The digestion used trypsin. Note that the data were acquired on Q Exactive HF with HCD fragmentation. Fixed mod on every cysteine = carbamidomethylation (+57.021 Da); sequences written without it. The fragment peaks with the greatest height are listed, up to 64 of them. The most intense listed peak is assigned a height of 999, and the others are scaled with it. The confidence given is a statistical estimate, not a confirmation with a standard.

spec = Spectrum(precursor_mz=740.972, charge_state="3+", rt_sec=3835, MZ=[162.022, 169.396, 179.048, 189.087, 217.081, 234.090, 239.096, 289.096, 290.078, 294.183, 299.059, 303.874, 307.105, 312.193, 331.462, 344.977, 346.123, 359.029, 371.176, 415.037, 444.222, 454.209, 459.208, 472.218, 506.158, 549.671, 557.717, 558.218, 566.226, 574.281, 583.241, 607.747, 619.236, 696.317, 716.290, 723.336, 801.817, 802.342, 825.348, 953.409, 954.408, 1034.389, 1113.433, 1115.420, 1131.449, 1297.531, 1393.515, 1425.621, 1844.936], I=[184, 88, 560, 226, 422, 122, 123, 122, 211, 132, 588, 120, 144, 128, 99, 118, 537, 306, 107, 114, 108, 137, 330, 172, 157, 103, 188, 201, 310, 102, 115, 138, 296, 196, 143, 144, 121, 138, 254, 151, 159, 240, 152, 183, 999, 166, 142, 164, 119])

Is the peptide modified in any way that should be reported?
Nope.

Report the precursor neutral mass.
2219.894 Da, the result of (m/z minus 1.00728) times 3.

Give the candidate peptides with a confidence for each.
SEELCPLTCPPNSHYEQC
Confidence: 0.99

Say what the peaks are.
y1+ 179.048
a2+ 189.087
b2+ 217.081
y2-H2O+ 289.096
y2-NH3+ 290.078
y2+ 307.105
PLT internal 312.193
b3+ 346.123
LCP internal 371.176
b4+ 459.208
CPLT internal 472.218
y9-NH3++ 557.717
y9-NH3++ isotope 558.218
y9++ 566.226
b5+ 619.236
b6+ 716.290
y8+ 1034.389
y9-H2O+ 1113.433
y9+ 1131.449

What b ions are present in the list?
b2, b3, b4, b5 and b6.

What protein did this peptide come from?
Mucin-2 (Fcgbp, E9Q9C6, Mus musculus), residues 712 to 729.

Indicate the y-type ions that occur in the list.
y1, y2, y8 and y9.